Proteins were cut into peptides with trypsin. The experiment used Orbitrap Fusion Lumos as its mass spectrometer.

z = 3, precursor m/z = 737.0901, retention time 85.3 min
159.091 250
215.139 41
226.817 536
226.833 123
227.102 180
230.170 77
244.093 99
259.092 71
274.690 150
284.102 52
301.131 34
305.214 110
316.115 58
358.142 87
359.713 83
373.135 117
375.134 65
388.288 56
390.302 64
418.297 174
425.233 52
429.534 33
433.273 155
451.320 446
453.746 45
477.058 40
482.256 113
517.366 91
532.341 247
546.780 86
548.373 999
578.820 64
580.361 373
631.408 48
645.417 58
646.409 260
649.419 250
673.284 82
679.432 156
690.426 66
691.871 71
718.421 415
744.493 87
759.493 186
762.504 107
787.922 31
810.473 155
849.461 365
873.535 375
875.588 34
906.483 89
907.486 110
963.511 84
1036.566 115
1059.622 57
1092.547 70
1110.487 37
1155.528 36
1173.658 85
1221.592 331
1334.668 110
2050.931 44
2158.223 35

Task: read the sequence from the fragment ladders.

Precursor: m/z 737.0901; charge: 3+; neutral mass: 2208.248 Da.

The y series is read from the C-terminus and starts from water plus a proton (19.018):
y1 451.320: +432.302 = K(+304.21)
y2 548.373: +97.053 = P
y3 649.419: +101.046 = T
y4 762.504: +113.085 = L/I
y5 875.588: +113.084 = L/I
Spacing between the final y ion and MH+: 1333.67 = a gap, not read here

Stepping through the b ions from the N-terminus, beginning from a proton (1.007):
b1 433.273: +432.266 = Q with the terminal +304.21
b2 532.341: +99.068 = V
b3 718.421: +186.080 = W
b4 849.461: +131.040 = M
b5 906.483: +57.022 = G
b6 963.511: +57.028 = G
b7 1092.547: +129.036 = E
b8 1221.592: +129.045 = E
b9 1334.668: +113.076 = L/I

The peptide matched here is (+304.21)-QVWMGGEELILTPK(+304.21); its mass is calculated as 2208.247 Da. Note that the steps do not separate L from I.

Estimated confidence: 99%
Matched peaks: immonium W (159.09); internal LT (215.14); internal GGE (244.09); internal EE (259.09); y2^2+ (274.69); cleaved tag (305.21); internal GEE (316.12); internal GGEE (373.14); internal MGGE (375.13); b1 (433.27); y1 (451.32); b2 (532.34); y2 (548.37); y3-18 (631.41); y3 (649.42); a3 (690.43); b3 (718.42); y4-18 (744.49); y4 (762.50); b4 (849.46); y5 (875.59); b5 (906.48); b6 (963.51); b7 (1092.55); b8 (1221.59); b9 (1334.67)
Looks chimeric with: (+304.21)-IVELNWNPEMVEK(+304.21) [z=3] - b2 (517.37); y2 (580.36); b3 (646.41); y3 (679.43); b4 (759.49); y4 (810.47); b5 (873.54); y6 (1036.57); b6 (1059.62); b7 (1173.66)